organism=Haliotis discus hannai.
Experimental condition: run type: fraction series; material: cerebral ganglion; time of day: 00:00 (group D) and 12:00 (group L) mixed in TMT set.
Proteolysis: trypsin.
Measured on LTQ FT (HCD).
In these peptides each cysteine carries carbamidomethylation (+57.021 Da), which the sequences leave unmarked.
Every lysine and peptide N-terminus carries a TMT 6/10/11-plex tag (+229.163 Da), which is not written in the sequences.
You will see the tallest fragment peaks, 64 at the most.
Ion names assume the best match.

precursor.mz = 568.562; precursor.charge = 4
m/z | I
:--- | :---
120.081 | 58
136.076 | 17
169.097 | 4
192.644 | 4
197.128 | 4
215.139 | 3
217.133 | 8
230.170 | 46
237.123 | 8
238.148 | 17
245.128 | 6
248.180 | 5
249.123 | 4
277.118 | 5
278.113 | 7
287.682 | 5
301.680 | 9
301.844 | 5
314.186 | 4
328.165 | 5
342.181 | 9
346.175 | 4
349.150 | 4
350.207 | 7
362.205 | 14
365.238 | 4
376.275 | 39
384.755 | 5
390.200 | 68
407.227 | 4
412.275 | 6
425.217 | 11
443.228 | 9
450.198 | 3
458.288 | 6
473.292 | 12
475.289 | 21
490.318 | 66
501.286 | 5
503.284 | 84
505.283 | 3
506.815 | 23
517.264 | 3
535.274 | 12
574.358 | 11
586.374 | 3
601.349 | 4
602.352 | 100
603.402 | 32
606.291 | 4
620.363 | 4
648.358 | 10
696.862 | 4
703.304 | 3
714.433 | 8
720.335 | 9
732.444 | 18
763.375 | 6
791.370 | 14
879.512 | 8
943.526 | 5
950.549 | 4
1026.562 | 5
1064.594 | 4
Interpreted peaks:
y1: 376.275
y2: 490.318
y3: 603.402
y4: 732.444
y5: 879.512
y6: 950.549
y7: 1064.594
b1: 390.200
b2: 503.284
b3: 602.352
b6: 943.526
y2-NH3: 473.292
y3-NH3: 586.374
y4-H2O: 714.433
b7-H2O: 1026.562
a1: 362.205
a2: 475.289
a3: 574.358
internal VP: 197.128
internal PF-CO: 217.133
internal PF: 245.128
internal FT: 249.123
internal FE: 277.118
internal YN: 278.113
internal PFT-H2O: 328.165
internal PPF: 342.181
internal PFT: 346.175
internal YNA: 349.150
internal PPFT: 443.228
internal TYNA: 450.198
internal PPFTY: 606.291
internal PPFTYN: 720.335
immonium F: 120.081
immonium Y: 136.076
whole tag: 230.170
Putative IDs:
- CIVPPFTYNAFELNK, 99%
Modifications: only the fixed ones
Backbone bonds with an ion: 11 of 14
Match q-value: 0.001
Observed mass: 2270.219 Da